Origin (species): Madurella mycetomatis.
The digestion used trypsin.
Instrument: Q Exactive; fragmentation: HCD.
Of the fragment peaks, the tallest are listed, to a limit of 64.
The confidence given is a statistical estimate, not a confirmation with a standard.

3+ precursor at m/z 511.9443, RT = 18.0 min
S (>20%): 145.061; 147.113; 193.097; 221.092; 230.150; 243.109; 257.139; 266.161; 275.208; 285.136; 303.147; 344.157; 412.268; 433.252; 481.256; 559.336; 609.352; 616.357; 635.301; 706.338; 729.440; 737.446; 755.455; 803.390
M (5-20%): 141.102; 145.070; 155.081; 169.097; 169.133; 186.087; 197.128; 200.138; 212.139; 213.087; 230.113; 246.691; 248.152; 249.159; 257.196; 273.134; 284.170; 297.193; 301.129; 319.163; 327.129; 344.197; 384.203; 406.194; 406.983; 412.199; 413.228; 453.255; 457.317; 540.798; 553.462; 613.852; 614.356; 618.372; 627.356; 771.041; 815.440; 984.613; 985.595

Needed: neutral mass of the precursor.
1532.811 Da = 3 × (m/z − 1.00728).

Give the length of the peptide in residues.
Length: 14 residues.

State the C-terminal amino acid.
Lysine [K].

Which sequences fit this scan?
SGYGGQTKPVFHKK
Estimated probability: 0.99

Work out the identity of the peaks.
145.061 = b2 | 147.113 = y1 | 243.109 = int. GGQ | 257.196 = y2-H2O | 275.208 = y2 | 344.157 = int. GGQT | 344.197 = int. PVF | 384.203 = int. VFH | 412.268 = y3 | 413.228 = int. FHK | 481.256 = int. PVFH | 559.336 = y4 | 609.352 = int. PVFHK | 613.852 = y11(2+) | 614.356 = y11(2+) isotope | 755.455 = y6